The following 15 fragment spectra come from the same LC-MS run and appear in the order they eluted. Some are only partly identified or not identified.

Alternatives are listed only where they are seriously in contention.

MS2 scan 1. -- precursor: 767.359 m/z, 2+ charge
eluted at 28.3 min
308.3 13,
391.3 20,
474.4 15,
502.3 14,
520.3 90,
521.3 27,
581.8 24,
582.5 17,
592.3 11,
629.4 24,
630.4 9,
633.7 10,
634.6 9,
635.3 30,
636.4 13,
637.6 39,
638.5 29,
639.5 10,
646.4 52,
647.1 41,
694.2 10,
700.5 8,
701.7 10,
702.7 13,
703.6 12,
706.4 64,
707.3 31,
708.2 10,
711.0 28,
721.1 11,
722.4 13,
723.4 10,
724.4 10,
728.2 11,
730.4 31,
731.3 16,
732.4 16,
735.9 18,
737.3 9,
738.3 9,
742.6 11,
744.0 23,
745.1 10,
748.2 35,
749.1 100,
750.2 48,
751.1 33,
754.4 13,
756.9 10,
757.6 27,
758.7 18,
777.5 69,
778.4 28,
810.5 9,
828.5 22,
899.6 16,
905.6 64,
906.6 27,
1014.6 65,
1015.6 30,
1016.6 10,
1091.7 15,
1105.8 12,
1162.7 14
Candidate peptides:
* LEEAE(cam)KAADESER: more likely than not, 70%
Fragment annotation:
  391.3 y3
  520.3 y4
  521.3 y4 isotope
  581.8 y10++
  629.4 b5
  630.4 b5 isotope
  635.3 y5
  636.4 y5 isotope
  646.4 y11++
  706.4 y6
  707.3 y6 isotope
  711.0 y12++
  757.6 b6
  777.5 y7
  778.4 y7 isotope
  810.5 b7-H2O
  828.5 b7
  899.6 b8
  905.6 y8
  906.6 y8 isotope
  1014.6 b9
  1015.6 b9 isotope
  1091.7 y9
  1162.7 y10

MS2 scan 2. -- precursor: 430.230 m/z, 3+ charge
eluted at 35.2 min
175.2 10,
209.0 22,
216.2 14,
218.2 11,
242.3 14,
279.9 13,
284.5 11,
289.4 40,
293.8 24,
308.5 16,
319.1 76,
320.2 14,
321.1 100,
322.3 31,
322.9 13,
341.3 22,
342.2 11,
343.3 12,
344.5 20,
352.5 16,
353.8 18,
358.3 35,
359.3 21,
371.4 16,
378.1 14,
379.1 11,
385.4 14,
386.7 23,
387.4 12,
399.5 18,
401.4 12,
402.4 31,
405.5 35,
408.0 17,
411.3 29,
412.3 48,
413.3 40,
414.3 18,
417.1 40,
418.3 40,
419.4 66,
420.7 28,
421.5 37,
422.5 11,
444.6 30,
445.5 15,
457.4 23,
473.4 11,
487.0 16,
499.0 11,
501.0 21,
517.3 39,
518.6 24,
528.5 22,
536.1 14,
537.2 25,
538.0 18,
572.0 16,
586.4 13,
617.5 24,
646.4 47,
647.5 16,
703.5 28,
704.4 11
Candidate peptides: unidentified

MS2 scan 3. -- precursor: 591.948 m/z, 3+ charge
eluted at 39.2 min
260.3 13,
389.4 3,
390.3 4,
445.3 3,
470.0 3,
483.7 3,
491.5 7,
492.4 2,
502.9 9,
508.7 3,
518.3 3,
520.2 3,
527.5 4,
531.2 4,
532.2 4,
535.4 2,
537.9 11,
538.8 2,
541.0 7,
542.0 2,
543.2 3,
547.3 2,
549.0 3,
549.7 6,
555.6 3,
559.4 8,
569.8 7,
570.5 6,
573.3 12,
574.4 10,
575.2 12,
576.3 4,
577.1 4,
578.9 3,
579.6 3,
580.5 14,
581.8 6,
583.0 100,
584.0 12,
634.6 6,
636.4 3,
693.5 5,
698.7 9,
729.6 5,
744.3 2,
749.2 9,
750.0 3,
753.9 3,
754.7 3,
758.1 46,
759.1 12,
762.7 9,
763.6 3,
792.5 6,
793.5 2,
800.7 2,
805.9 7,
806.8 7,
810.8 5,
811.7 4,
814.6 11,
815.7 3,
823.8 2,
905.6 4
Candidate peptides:
* YSQKED(cam)RYEEEIK: about even, 50%
* YSQKEDRYEE(cam)EIK: less likely, 10%
* YSQKEDRYE(cam)EEIK: less likely, 5%
Fragment annotation (best match):
  260.3 y2
  502.9 y11-H2O+++ or y11-NH3+++
  518.3 y4
  636.4 b5
  698.7 y10++
  749.2 b11-H2O++ or b11-NH3++
  758.1 b11++
  762.7 y11++
  814.6 b12++

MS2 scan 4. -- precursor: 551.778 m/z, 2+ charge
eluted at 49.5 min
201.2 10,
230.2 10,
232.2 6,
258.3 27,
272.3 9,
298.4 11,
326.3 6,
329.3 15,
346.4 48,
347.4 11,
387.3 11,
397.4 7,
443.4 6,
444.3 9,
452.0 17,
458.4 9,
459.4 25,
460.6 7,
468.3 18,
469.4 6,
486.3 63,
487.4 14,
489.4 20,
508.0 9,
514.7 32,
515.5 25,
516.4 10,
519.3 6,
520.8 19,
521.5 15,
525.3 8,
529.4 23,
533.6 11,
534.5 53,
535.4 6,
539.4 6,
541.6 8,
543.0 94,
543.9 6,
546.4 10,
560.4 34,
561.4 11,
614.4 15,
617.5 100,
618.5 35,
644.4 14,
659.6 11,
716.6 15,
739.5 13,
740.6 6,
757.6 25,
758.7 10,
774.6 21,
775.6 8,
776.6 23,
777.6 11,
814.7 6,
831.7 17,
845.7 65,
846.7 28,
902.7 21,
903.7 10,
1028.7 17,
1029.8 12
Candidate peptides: unknown

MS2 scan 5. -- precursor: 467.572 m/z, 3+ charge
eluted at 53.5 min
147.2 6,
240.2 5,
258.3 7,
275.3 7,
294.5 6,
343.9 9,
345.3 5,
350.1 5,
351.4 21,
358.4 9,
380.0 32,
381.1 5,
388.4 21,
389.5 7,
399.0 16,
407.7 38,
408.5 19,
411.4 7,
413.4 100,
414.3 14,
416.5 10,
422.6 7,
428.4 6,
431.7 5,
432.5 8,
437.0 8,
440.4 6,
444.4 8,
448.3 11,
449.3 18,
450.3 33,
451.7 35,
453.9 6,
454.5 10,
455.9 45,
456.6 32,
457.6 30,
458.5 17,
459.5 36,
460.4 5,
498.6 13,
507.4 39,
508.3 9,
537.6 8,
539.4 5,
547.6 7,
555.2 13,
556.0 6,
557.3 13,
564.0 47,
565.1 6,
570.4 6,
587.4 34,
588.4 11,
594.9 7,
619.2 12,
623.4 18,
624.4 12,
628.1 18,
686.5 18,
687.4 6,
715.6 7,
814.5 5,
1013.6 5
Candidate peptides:
* (cam)-QLEEEQQALQK: less likely, 35%
* QLE(cam)EEQQALQK: less likely, 30%
Fragment annotation (best match):
  147.2 y1
  258.3 y2-NH3
  275.3 y2
  294.5 y5++
  343.9 b5++
  358.4 y6++
  388.4 y3
  389.5 y3 isotope
  399.0 b6-H2O++
  407.7 b6++
  411.4 b3-NH3
  428.4 b3
  459.5 y4
  460.4 y4 isotope
  498.6 b8-H2O++
  507.4 b8++
  539.4 b4-H2O
  555.2 b9-H2O++
  557.3 b4
  564.0 b9++
  587.4 y5
  588.4 y5 isotope
  619.2 b10-H2O++
  628.1 b10++
  686.5 b5
  687.4 b5 isotope
  715.6 y6
  814.5 b6
  1013.6 b8

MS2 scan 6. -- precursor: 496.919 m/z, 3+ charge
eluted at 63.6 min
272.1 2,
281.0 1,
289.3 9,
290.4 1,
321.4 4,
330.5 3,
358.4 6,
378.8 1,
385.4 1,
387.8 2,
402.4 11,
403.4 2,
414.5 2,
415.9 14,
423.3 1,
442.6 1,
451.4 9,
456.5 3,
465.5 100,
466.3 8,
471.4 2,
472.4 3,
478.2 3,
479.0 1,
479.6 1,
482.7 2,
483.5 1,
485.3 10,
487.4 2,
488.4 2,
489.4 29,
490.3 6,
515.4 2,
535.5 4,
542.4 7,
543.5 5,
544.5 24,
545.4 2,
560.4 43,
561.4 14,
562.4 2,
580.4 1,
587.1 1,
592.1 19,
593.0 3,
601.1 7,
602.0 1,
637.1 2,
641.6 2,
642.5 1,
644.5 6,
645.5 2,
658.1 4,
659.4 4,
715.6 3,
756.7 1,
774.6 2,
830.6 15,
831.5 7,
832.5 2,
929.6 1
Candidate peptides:
* (fo)-KATDAEADVASLNR: more likely than not, 70%
* KAT(fo)DAEADVASLNR: less likely, 15%
Fragment annotation (best match):
  289.3 y2
  358.4 b7++
  402.4 y3
  403.4 y3 isotope
  415.9 b8++
  465.5 b9++
  472.4 y4-NH3
  489.4 y4
  490.3 y4 isotope
  542.4 y5-H2O
  544.5 b11++
  560.4 y5
  561.4 y5 isotope
  592.1 b12-H2O++
  601.1 b12++
  644.5 b6
  645.5 b6 isotope
  774.6 y7
  830.6 b8
  831.5 b8 isotope

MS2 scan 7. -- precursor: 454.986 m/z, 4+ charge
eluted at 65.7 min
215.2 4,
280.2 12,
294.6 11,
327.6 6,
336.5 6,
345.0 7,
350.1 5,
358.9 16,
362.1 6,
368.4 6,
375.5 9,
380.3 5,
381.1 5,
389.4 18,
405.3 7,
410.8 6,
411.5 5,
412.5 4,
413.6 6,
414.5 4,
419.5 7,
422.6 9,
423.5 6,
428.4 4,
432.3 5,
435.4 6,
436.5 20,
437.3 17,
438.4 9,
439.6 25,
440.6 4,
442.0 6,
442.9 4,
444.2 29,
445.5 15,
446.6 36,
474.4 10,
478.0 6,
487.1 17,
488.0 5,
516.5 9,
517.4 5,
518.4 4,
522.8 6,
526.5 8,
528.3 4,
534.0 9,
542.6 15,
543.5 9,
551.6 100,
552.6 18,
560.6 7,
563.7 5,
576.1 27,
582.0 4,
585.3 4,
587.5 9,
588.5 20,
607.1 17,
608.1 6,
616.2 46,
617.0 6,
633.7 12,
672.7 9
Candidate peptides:
* (cam)-C(cam)KQLEEEQQALQKK: about even, 40%
* C(cam)K(cam)QLEEEQQALQKK: less likely, 10%
* C(cam)KQLE(cam)EEQQALQKK: less likely, 5%
Fragment annotation (best match):
  294.6 b4++ or y5++
  422.6 y7++
  474.4 b3
  487.1 y8++
  516.5 y4
  551.6 y9++
  587.5 y5
  607.1 b9-H2O++ or y10-H2O++
  616.2 y10++ or b9++
  672.7 y11++

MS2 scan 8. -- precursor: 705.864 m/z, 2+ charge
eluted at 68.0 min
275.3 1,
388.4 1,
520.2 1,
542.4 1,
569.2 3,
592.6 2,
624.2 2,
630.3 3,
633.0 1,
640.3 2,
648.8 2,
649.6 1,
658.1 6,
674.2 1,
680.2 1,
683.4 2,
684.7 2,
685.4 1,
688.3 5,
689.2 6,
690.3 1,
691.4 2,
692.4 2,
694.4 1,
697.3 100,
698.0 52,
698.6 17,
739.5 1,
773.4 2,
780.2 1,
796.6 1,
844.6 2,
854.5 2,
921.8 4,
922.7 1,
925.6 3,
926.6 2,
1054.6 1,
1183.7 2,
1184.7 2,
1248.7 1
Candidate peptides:
* QVEEELTH(cam)LQK: about even, 60%
* QVEEE(cam)LTHLQK: less likely, 10%
Fragment annotation (best match):
  683.4 y5
  697.3 parent-H2O++
  925.6 y7
  926.6 y7 isotope

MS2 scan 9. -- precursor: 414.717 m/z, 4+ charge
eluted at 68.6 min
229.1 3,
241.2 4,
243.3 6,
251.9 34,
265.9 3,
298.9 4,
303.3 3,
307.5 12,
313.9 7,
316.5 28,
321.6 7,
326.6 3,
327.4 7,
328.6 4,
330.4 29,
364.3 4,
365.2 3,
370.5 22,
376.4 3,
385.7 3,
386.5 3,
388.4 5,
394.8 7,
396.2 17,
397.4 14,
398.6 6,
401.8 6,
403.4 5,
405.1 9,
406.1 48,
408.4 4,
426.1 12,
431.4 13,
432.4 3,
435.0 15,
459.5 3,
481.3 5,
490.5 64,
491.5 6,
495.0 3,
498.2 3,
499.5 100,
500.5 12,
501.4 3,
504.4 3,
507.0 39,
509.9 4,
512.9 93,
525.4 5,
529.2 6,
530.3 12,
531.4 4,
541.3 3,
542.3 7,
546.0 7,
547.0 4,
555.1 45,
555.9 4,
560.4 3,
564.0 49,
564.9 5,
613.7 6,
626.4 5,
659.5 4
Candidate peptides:
* C(cam)K(me)QVEEELTHLQK: highly likely, 90%
Chemical formula: C70H118N20O24S
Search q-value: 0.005
Taxon: Homo sapiens
Fragment annotation:
  303.3 b2
  330.4 b5++
  370.5 y6++
  431.4 b3
  432.4 b3 isotope
  435.0 y7++
  499.5 y8++ or y12+++
  525.4 y4
  530.3 b4
  531.4 b4 isotope
  564.0 y9++

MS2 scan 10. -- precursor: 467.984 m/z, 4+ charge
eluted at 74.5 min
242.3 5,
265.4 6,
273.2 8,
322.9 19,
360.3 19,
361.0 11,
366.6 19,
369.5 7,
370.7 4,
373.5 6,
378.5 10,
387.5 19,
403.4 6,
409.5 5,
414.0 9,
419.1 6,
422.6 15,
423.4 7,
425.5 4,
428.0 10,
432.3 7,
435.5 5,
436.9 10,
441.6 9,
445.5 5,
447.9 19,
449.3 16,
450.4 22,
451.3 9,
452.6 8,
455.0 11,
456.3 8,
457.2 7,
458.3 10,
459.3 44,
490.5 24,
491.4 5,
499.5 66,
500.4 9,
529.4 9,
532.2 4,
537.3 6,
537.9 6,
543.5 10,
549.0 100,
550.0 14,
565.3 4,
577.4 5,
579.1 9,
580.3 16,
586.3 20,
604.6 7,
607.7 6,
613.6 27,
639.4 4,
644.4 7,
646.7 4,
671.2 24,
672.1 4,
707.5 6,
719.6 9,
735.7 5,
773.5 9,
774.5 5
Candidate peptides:
* LKGTEDEVEKYSES(fo)VK: more likely than not, 75%
* LKGTEDEVEKYS(fo)ESVK: less likely, 10%
Taxon: Homo sapiens
Fragment annotation (best match):
  242.3 b2
  322.9 b6++
  366.6 y9+++
  387.5 b7++
  436.9 b8++
  447.9 y11+++
  490.5 y4 or y8-H2O++
  499.5 y8++
  529.4 b5
  549.0 y9++
  577.4 y5
  586.3 y15+++
  613.6 y10++
  644.4 b6
  671.2 y11++
  773.5 b7
  774.5 b7 isotope

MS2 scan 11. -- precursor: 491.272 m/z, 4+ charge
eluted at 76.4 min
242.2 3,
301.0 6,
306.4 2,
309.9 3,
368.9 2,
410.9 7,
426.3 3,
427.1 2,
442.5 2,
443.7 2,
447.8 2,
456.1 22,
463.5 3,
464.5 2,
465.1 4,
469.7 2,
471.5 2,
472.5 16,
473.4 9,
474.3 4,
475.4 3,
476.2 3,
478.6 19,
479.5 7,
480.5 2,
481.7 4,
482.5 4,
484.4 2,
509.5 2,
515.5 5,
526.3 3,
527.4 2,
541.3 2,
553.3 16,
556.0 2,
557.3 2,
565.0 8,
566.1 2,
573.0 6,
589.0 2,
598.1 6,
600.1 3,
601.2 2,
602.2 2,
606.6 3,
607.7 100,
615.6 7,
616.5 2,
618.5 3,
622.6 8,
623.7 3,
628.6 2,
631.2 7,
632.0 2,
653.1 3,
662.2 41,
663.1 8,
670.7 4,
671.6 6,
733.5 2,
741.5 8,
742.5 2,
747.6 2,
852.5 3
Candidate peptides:
* (cam)-AAYLQETGKPLDETLKK: less likely, 30%
* AAYLQE(cam)TGKPLDETLKK: less likely, 10%
Fragment annotation (best match):
  472.5 y8++
  618.5 y5

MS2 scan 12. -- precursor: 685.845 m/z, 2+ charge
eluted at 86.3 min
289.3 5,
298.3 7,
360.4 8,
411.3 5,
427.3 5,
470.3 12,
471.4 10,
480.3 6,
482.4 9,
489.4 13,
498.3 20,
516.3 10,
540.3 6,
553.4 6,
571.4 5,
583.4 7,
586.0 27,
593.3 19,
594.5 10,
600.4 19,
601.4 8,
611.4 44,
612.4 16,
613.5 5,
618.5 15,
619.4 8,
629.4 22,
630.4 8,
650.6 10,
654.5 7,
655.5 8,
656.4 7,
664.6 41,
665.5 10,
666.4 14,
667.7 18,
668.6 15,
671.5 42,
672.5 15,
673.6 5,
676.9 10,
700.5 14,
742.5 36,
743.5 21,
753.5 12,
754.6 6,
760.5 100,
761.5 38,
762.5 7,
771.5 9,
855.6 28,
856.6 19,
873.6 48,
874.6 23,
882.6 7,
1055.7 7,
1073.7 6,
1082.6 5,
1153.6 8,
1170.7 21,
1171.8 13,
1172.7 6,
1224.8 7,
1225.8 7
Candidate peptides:
* AED(-h2o)SLLAAEEAAAK: less likely, 35%
* AEDSLLAAE(-h2o)EAAAK: less likely, 35%
* AEDS(-h2o)LLAAEEAAAK: less likely, 10%
Taxon: Homo sapiens
Fragment annotation (best match):
  289.3 y3
  298.3 b3
  360.4 y4
  470.3 a5
  480.3 b5-H2O
  489.4 y5
  498.3 b5
  583.4 a6
  586.0 y12++
  593.3 b6-H2O
  600.4 y6-H2O
  611.4 b6
  612.4 b6 isotope
  618.5 y6
  619.4 y6 isotope
  650.6 y13++
  654.5 a7
  671.5 y7-H2O
  672.5 y7-H2O isotope
  676.9 parent-H2O++
  742.5 y8-H2O
  743.5 y8-H2O isotope
  753.5 b8
  754.6 b8 isotope
  760.5 y8
  761.5 y8 isotope
  855.6 y9-H2O
  856.6 y9-H2O isotope
  873.6 y9
  874.6 y9 isotope
  882.6 b9
  1055.7 y11-H2O
  1073.7 y11
  1082.6 b11
  1170.7 y12
  1171.8 y12 isotope
  1224.8 b13

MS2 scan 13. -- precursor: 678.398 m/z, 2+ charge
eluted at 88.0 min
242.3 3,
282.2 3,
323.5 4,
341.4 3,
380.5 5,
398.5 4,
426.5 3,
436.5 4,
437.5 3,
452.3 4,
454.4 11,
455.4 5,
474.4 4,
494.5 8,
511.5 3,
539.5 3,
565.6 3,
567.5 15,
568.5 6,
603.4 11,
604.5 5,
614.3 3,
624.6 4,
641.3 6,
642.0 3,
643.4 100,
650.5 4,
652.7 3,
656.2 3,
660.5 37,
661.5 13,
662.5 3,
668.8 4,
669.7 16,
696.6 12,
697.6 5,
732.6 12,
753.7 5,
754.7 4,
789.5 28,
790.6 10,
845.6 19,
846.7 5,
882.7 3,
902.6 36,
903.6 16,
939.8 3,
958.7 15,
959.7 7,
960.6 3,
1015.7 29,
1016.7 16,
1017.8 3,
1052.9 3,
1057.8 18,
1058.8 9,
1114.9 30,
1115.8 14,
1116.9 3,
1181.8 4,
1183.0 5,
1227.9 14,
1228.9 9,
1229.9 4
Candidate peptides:
* KLVILEGELE(cam)R: less likely, 35%
* KLVILEGE(cam)LER: less likely, 35%
Fragment annotation (best match):
  242.3 b2
  323.5 b3-H2O
  341.4 b3
  426.5 a4
  436.5 b4-H2O
  454.4 b4
  474.4 y3
  567.5 b5
  568.5 b5 isotope
  603.4 y4
  604.5 y4 isotope
  643.4 y5-NH3
  660.5 y5
  661.5 y5 isotope
  669.7 parent-H2O++
  696.6 b6
  697.6 b6 isotope
  753.7 b7
  789.5 y6
  790.6 y6 isotope
  882.7 b8
  902.6 y7
  903.6 y7 isotope
  1015.7 y8
  1016.7 y8 isotope
  1114.9 y9
  1115.8 y9 isotope
  1181.8 b10
  1227.9 y10
  1228.9 y10 isotope

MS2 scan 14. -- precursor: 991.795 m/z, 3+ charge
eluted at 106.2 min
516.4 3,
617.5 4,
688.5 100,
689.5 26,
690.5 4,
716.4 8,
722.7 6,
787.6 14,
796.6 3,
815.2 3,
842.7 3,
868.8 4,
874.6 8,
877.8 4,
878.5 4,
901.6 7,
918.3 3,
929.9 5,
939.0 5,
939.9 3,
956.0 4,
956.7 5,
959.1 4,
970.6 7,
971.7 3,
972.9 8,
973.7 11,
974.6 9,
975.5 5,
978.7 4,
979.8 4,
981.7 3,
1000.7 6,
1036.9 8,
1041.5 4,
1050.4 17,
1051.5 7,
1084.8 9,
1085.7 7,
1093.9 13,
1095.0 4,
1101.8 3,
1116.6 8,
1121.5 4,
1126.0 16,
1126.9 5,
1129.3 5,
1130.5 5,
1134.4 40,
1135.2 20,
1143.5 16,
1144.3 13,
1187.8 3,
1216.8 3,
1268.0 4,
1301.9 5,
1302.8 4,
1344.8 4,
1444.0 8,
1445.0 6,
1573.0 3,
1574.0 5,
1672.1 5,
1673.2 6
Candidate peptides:
* QEEESLGQVTDQVEVN(deam)AQNSVPDEEAK: less likely, 35%
* QEEESLGQVTDQVEVNAQNSVPDEEAK via the M+1 peak: less likely, 30%
* QEEESLGQVTDQ(deam)VEVNAQNSVPDEEAK: less likely, 20%
Taxon: Homo sapiens
Fragment annotation (best match):
  516.4 b4
  688.5 y6
  689.5 y6 isotope
  716.4 b6
  787.6 y7
  874.6 y8
  901.6 b8
  970.6 y9-H2O
  971.7 y9-H2O isotope
  1000.7 b9
  1050.4 b19++
  1093.9 b20++
  1134.4 b21-H2O++
  1143.5 b21++
  1187.8 y11
  1216.8 b11
  1344.8 b12
  1444.0 b13
  1445.0 b13 isotope

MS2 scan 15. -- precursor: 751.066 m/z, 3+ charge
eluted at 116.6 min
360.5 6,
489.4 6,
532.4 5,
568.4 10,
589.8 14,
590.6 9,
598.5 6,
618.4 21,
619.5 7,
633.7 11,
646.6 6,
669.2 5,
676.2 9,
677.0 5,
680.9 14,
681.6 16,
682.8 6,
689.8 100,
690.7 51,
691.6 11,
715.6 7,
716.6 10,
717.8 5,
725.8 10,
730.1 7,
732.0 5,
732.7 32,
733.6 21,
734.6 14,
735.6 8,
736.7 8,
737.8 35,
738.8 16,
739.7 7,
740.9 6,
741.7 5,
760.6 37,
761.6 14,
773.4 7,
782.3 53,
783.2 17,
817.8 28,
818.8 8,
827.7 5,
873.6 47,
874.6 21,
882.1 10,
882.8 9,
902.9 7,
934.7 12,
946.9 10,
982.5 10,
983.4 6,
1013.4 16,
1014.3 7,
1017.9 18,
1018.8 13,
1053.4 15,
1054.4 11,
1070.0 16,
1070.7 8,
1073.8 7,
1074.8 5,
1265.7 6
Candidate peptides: unknown

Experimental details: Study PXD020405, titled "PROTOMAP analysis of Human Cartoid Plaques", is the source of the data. The sample derives from Homo sapiens. Protease used: trypsin. Spectra were acquired by CID fragmentation. MS2 resolution: low (0.5 m/z tolerance).